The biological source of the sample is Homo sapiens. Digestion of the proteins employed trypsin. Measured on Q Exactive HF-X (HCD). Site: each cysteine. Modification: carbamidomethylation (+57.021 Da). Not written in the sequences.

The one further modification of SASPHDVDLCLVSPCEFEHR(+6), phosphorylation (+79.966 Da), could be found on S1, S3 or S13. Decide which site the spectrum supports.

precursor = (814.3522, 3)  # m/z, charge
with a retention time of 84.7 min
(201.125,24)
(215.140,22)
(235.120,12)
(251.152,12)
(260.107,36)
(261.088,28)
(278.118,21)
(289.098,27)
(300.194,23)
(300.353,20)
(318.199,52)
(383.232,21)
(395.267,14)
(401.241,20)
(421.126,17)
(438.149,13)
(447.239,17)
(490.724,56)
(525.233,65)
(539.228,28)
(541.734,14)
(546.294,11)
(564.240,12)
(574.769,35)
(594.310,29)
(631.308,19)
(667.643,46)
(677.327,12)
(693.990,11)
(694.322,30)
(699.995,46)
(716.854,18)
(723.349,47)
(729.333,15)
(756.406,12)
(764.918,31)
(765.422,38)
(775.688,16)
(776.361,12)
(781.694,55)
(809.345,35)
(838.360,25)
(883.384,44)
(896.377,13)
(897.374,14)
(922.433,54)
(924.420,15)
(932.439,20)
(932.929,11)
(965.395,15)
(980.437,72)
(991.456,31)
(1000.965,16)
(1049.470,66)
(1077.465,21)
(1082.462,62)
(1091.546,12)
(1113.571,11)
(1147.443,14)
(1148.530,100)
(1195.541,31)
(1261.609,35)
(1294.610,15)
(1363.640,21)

It is on S13, making the peptide SASPHDVDLCLVS(ph)PCEFEHR(+6). There is a fit between b_8 at 809.345, b_9 at 922.433 and b_10 at 1082.462 and S13, and none between b_8 at 809.345, b_9 at 922.433 and b_10 at 1082.462 and S3. Fits S13, not S1: b_8 at 809.345, b_9 at 922.433 and b_10 at 1082.462.

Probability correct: 99%
Marked peaks:
internal PH 235.120
y_2 318.199
y_3 447.239
y_7^2 490.724
y_8-H3PO4^2 525.233
b_10^2 541.734
internal PHDVD 564.240
y_9-H3PO4^2 574.769
y_4 594.310
y_10-H3PO4^2 631.308
internal PHDVDL 677.327
b_7 694.322
y_5 723.349
precursor-H3PO4^3 781.694
b_8 809.345
y_6 883.384
b_9 922.433
y_15-H3PO4^2 932.439
y_7 980.437
y_16-H3PO4^2 1000.965
y_8-H3PO4 1049.470
b_10 1082.462
y_8 1147.443
y_9-H3PO4 1148.530
b_11 1195.541
y_10-H3PO4 1261.609
b_12 1294.610
b_13-H3PO4 1363.640